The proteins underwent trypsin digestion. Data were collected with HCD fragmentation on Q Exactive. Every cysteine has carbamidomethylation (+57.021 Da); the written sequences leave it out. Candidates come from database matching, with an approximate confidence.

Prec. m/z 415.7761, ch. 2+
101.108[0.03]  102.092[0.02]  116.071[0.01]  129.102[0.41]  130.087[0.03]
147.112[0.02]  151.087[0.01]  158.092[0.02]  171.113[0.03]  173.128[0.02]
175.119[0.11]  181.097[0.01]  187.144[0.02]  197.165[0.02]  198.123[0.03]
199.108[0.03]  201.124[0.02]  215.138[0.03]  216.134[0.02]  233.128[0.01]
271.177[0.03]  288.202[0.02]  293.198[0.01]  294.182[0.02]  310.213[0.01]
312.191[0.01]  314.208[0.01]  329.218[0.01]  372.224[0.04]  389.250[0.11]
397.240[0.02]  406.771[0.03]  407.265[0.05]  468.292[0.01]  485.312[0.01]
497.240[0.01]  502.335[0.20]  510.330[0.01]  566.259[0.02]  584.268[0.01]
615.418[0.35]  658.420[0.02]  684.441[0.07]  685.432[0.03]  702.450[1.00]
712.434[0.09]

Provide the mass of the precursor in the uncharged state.
829.538 Da; that is (m/z − 1.00728) times 2.

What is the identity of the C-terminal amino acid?
Residue: arginine (R).

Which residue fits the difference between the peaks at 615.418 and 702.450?
The residue matching the gap of 87.032 is serine (S), residue mass 87.032.

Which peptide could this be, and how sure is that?
KSLLTIR (firm)

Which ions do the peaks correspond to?
y1 = 175.119; y2 = 288.202; y3 = 389.250; y4 = 502.335; y5 = 615.418; y6 = 702.450; b2 = 216.134; b3 = 329.218; y1-NH3 = 158.092; y2-NH3 = 271.177; y3-NH3 = 372.224; y4-NH3 = 485.312; y6-H2O = 684.441; b2-H2O = 198.123; b2-NH3 = 199.108; b3-NH3 = 312.191; a1 = 101.108; precursor-H2O++ = 406.771; precursor-NH3++ = 407.265; internal SL-CO = 173.128; internal LT-CO = 187.144; internal SL = 201.124; internal LT = 215.138; internal SLL = 314.208

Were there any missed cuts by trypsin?
The missed-cleavage count is 1, with no cut after K1.

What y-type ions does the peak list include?
y1, y2, y3, y4, y5 and y6.

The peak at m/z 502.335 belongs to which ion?
Peak m/z 502.335 -> y4: the last 4 residues (LTIR), charge 1+.

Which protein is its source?
Stabilin-2 (STAB2, Q8WWQ8), residues 34 to 40.